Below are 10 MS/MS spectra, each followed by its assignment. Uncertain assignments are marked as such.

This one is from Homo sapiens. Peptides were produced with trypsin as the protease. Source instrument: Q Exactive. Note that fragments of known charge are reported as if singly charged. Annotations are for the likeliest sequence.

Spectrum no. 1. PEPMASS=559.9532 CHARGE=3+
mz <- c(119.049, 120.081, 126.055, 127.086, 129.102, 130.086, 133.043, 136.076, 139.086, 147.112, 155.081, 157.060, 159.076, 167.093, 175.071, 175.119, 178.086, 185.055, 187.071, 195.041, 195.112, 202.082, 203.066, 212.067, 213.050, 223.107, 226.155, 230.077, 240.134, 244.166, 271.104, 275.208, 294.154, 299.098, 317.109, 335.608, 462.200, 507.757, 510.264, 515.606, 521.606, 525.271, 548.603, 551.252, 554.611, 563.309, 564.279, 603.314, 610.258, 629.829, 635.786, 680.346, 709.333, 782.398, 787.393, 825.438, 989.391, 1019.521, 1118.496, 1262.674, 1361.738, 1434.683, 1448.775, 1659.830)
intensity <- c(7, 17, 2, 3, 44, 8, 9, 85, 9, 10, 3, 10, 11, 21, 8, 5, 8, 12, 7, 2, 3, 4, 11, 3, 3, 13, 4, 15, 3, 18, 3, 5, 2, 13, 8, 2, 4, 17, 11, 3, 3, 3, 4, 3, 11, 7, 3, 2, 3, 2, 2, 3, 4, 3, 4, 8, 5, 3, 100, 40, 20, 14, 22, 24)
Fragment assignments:
- 147.112: y1+
- 244.166: y2+
- 563.309: y8++
- 1262.674: y9+
- 1361.738: y10+
- 1448.775: y11+
- 521.606: y12+++
- 230.077: b2+
- 317.109: b3+
- 1434.683: b11+
- 129.102: y1-H2O+
- 130.086: y1-NH3+
- 226.155: y2-H2O+
- 212.067: b2-H2O+
- 213.050: b2-NH3+
- 299.098: b3-H2O+
- 709.333: b11-NH3++
- 202.082: a2+
Interpretation: DNSVHWERPQK(+57.02)PK (confidence 30%) / DNSVHWE(+57.02)RPQKPK (confidence 25%) / DNSVH(+57.02)WERPQKPK (confidence 15%)

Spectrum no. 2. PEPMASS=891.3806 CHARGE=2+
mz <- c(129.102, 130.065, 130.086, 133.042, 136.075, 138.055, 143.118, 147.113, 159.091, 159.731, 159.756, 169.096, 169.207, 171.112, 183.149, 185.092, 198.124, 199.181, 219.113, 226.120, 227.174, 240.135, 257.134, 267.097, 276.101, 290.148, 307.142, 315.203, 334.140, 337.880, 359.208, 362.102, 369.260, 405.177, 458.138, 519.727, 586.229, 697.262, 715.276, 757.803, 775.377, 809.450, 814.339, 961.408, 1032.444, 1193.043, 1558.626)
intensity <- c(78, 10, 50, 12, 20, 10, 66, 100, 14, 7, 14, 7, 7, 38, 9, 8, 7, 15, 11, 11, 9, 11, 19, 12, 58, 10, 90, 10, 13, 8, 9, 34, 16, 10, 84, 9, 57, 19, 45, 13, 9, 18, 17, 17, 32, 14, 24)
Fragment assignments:
- 147.113: y1+
- 307.142: y2+
- 458.138: y3+
- 586.229: y4+
- 715.276: y5+
- 814.339: y6+
- 961.408: y7+
- 1032.444: y8+
- 171.112: b2+
- 129.102: y1-H2O+
- 130.086: y1-NH3+
- 697.262: y5-H2O+
- 143.118: a2+
- 219.113: FA internal
- 290.148: FAA internal
- 334.140: DFA internal
- 362.102: MDD internal
- 405.177: DFAA internal
- 133.042: imm(C(cam))
Interpretation: AVMDDFAAFVEKC(+47.98)C(+57.02)K (confidence 90%)
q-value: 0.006 | From protein: Albumin (ALB, P02768)

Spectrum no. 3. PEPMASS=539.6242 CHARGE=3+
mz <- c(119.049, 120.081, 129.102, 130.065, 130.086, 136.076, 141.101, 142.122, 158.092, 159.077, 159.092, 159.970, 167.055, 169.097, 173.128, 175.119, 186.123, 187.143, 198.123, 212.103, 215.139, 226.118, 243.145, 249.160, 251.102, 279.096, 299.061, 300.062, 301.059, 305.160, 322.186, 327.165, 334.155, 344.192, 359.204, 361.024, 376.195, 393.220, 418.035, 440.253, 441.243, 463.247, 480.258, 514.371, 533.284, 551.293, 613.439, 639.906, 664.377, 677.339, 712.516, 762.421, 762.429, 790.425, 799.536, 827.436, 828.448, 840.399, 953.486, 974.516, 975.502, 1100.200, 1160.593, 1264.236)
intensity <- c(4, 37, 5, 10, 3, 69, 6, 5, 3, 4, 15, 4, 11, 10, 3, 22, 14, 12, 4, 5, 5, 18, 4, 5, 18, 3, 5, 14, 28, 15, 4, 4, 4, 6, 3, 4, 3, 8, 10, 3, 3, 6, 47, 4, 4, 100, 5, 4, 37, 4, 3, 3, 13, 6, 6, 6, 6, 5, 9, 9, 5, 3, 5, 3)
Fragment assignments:
- 175.119: y1+
- 322.186: y2+
- 393.220: y3+
- 480.258: y4+
- 551.293: y5+
- 664.377: y6+
- 827.436: y7+
- 974.516: y8+
- 1160.593: y9+
- 215.139: b2+
- 790.425: b6+
- 953.486: b7+
- 158.092: y1-NH3+
- 305.160: y2-NH3+
- 376.195: y3-NH3+
- 533.284: y5-H2O+
- 440.253: b4-NH3+
- 187.143: a2+
- 762.429: a6+
- 159.077: TG internal
- 243.145: GK(+57.02) internal
- 334.155: WF internal
- 344.192: TGK(+57.02) internal
- 120.081: imm(F)
- 136.076: imm(Y)
- 159.092: imm(W)
Interpretation: ITGK(+57.02)WFYIASAFR (confidence 50%) / (+57.02)-ITGKWFYIASAFR (confidence 20%)

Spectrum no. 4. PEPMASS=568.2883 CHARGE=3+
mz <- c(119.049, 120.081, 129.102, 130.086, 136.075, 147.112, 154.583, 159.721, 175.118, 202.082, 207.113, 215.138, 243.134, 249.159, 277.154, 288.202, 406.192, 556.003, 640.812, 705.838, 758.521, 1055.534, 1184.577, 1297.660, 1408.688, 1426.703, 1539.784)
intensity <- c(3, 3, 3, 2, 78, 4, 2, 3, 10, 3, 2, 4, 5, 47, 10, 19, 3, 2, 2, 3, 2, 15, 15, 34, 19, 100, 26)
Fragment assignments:
- 175.118: y1+
- 1055.534: y9+
- 1184.577: y10+
- 1297.660: y11+
- 1426.703: y12+
- 1539.784: y13+
- 277.154: b2+
- 1408.688: y12-H2O+
- 249.159: a2+
- 215.138: LE-CO internal
- 243.134: LE internal
- 136.075: imm(Y)
Interpretation: YLELESSGHRNE(+14.02)VR (confidence 20%) / YLELESSGHR(+14.02)NEVR (confidence 15%)

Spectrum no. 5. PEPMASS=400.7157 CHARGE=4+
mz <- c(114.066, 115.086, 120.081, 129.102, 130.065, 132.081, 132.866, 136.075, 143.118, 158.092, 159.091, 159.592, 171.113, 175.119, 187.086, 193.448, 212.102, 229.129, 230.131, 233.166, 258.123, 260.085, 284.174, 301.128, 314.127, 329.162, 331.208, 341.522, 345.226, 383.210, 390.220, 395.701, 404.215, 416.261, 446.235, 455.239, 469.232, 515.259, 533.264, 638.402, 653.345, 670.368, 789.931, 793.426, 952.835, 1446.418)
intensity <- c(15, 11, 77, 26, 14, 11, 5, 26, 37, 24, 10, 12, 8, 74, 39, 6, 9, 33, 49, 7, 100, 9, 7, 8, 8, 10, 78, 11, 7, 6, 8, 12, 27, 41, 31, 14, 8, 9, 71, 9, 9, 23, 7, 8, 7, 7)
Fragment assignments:
- 175.119: y1+
- 331.208: y3+
- 446.235: y4+
- 533.264: y5+
- 793.426: y7+
- 670.368: b6+
- 404.215: b7++
- 158.092: y1-NH3+
- 515.259: y5-H2O+
- 653.345: b6-NH3+
- 395.701: b7-NH3++
- 469.232: b8-NH3++
- 143.118: AV-CO internal
- 171.113: AV internal
- 260.085: SDG internal
- 301.128: YH internal
- 120.081: imm(F)
- 136.075: imm(Y)
Interpretation: KAAVYHHFISDGVR (confidence 90%)
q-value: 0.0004 | From protein: Complement C3 (C3, P01024)

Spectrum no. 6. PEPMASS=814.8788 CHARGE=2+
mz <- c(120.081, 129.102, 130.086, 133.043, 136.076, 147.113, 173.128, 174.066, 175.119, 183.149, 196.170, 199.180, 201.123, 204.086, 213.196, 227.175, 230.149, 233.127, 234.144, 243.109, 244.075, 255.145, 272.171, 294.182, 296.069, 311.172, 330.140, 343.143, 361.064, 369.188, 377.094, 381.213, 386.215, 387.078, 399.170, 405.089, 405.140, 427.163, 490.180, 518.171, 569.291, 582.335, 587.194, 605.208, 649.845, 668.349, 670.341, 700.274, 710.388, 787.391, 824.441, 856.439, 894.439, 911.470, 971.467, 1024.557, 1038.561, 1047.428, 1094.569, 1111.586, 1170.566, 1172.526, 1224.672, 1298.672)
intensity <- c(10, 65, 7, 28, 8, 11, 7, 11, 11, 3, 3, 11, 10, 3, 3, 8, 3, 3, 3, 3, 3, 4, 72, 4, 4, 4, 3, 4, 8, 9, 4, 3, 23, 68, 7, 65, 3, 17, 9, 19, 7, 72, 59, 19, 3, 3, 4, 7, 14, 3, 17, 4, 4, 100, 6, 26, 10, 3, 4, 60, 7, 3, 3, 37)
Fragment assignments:
- 175.119: y1+
- 272.171: y2+
- 386.215: y3+
- 582.335: y5+
- 710.388: y6+
- 824.441: y7+
- 911.470: y8+
- 1024.557: y9+
- 1111.586: y10+
- 1224.672: y11+
- 405.089: b3+
- 518.171: b4+
- 605.208: b5+
- 1047.428: b9+
- 255.145: y2-NH3+
- 369.188: y3-NH3+
- 894.439: y8-NH3+
- 1094.569: y10-NH3+
- 387.078: b3-H2O+
- 587.194: b5-H2O+
- 700.274: b6-H2O+
- 377.094: a3+
- 490.180: a4+
- 173.128: IS-CO internal
- 201.123: IS internal
- 243.109: NQ internal
- 311.172: PVN internal
- 330.140: SNQ internal
- 133.043: imm(C(cam))
Interpretation: C(+39.99)TC(+57.02)ISISNQPVNPR (confidence 75%)

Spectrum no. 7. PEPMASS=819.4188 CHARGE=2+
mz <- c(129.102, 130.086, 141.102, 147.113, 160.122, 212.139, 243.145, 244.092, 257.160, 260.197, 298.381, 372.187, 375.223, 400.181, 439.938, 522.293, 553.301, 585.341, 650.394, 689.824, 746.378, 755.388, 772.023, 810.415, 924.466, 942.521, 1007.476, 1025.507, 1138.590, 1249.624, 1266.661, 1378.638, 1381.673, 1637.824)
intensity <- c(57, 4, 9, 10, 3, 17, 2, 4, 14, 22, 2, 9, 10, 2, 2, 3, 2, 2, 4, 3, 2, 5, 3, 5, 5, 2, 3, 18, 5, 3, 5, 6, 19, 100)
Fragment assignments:
- 147.113: y1+
- 260.197: y2+
- 375.223: y3+
- 522.293: y4+
- 650.394: y5+
- 924.466: y7+
- 1025.507: y8+
- 1138.590: y9+
- 1266.661: y10+
- 1381.673: y11+
- 755.388: y12++
- 257.160: b2+
- 372.187: b3+
- 1378.638: b11+
- 689.824: b11++
- 129.102: y1-H2O+
- 130.086: y1-NH3+
- 1249.624: y10-NH3+
- 810.415: parent-H2O++
- 1637.824: parent+
- 243.145: NK internal
- 244.092: DQ internal
Interpretation: (+57.02)-AKDQLTC(+57.02)NKFDLK (confidence 85%)
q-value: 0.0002 | From protein: Complement C3 (C3, P01024)

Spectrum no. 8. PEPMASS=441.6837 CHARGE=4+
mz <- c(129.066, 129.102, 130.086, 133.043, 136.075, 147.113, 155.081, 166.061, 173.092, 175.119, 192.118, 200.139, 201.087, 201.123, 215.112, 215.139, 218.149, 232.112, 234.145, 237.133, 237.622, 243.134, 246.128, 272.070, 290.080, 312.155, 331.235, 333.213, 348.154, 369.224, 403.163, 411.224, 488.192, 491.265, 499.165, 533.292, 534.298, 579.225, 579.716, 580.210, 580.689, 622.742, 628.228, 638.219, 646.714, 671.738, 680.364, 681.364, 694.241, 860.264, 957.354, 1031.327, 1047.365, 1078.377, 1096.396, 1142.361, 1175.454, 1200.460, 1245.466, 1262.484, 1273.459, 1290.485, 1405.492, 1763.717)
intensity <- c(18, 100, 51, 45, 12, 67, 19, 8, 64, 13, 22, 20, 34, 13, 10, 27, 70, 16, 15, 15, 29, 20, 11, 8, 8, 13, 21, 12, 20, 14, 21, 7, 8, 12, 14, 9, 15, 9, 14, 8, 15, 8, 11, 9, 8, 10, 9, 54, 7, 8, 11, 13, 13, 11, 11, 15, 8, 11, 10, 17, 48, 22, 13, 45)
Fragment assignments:
- 147.113: y1+
- 218.149: y2+
- 331.235: y3+
- 491.265: y4+
- 488.192: y8++
- 1175.454: y10+
- 1262.484: y11+
- 243.134: b2+
- 403.163: b3+
- 1273.459: b11+
- 129.102: y1-H2O+
- 130.086: y1-NH3+
- 200.139: y2-H2O+
- 201.123: y2-NH3+
- 237.622: y4-NH3++
- 957.354: y8-H2O+
- 579.225: y10-H2O++
- 579.716: y10-NH3++
- 1245.466: y11-NH3+
- 622.742: y11-H2O++
- 215.139: a2+
- 1763.717: parent+
- 133.043: imm(C(cam))
Interpretation: IEC(+57.02)VSAETTEDC(+57.02)IAK with a calcium ion in place of two protons (+37.947 Da); the site is not settled (confidence 90%)
From protein: Serotransferrin (TF, P02787)

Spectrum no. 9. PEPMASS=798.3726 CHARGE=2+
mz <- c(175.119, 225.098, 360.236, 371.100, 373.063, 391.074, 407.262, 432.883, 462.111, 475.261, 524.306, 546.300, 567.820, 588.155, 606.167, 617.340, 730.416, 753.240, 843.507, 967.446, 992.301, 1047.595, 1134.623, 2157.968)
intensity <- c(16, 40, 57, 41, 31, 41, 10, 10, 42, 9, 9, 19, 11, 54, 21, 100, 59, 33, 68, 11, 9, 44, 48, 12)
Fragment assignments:
- 175.119: y1+
- 360.236: y3+
- 475.261: y4+
- 546.300: y5+
- 617.340: y6+
- 730.416: y7+
- 843.507: y8+
- 1047.595: y10+
- 524.306: y10++
- 1134.623: y11+
- 567.820: y11++
- 391.074: b3+
- 462.111: b4+
- 606.167: b6+
- 753.240: b7+
- 373.063: b3-H2O+
- 588.155: b6-H2O+
Interpretation: C(+39.99)SC(+57.02)ASGFLLAADGKR (confidence 75%)

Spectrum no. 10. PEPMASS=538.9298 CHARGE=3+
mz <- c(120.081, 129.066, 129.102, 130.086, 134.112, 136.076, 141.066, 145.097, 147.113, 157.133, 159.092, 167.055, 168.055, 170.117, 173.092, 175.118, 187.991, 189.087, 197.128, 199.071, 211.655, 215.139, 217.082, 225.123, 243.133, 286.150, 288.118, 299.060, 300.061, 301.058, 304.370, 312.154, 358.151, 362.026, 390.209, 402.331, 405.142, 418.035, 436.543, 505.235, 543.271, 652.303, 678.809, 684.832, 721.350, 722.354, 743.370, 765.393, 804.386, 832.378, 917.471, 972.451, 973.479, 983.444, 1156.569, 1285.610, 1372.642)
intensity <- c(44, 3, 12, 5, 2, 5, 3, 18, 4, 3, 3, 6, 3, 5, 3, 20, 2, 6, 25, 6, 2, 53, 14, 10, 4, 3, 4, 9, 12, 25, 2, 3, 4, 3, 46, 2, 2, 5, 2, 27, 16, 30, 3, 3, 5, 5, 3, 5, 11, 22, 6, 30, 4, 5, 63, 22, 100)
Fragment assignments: nothing assigned
Interpretation: not identified